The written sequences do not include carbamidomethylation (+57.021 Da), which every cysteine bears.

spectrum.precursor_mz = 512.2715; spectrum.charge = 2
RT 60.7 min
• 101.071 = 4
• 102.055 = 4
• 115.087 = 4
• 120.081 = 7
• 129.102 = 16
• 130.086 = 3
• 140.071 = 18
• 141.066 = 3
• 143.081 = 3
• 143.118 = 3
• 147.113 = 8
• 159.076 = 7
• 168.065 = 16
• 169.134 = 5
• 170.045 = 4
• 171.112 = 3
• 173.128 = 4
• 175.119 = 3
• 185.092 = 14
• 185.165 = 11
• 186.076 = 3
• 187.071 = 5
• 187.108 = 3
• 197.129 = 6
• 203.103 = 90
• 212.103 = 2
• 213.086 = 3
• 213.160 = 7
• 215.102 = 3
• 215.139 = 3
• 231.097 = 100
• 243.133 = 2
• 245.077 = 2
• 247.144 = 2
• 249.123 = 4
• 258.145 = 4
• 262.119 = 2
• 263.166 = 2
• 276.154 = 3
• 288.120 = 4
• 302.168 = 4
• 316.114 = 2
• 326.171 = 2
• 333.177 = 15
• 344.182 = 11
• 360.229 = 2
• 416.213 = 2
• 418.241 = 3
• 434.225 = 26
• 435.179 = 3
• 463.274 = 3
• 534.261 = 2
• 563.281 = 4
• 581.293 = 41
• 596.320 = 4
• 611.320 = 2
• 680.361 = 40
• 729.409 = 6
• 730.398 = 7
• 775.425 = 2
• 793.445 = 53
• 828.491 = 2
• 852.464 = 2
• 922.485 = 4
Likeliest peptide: TEIVFTGEK
How sure: near certain, 99%
Close rivals: none in contention
Modifications: none
Chemical formula: C46H74N10O16
Matched intensity: 77%
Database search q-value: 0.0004
Protein: Vigilin (HDLBP, Q00341)
Position in protein: 266-274
Taxon: Homo sapiens
Precursor neutral mass: 1022.528 Da
Residues the ladder does not order: none
Fragment annotation: 102.055 [immonium E]; 120.081 [immonium F]; 129.102 [y1-H2O]; 130.086 [y1-NH3]; 141.066 [TG-H2O internal]; 147.113 [y1]; 159.076 [TG internal]; 185.165 [IV-CO internal]; 187.071 [GE internal]; 203.103 [a2]; 213.086 [b2-H2O]; 213.160 [IV internal]; 215.139 [EI-CO internal]; 231.097 [b2]; 243.133 [EI internal]; 247.144 [VF internal]; 249.123 [FT internal]; 258.145 [y2-H2O]; 276.154 [y2]; 288.120 [TGE internal]; 326.171 [b3-H2O]; 333.177 [y3]; 344.182 [b3]; 360.229 [IVF internal]; 416.213 [y4-H2O]; 434.225 [y4]; 563.281 [y5-H2O]; 581.293 [y5]; 680.361 [y6]; 793.445 [y7]; 922.485 [y8]

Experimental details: Sample organism: Homo sapiens. The study maps RNA-binding proteins (the RBPome) of primary T helper cells by UV crosslinking followed by oligo-dT RNA interactome capture and orthogonal organic phase separation. This human RNA interactome capture subset compares UV-crosslinked with non-crosslinked CD4+ T cell blasts cultured under TH0 conditions from separate donors, plus one induced regulatory T cell sample. Experimental condition: material: CD4+ T helper cells (TH0 culture); treatment: UV crosslinking; extract: oligo-dT RNA interactome capture eluate, RNase treated. Protease: trypsin. Spectra were recorded on Q Exactive HF using HCD fragmentation.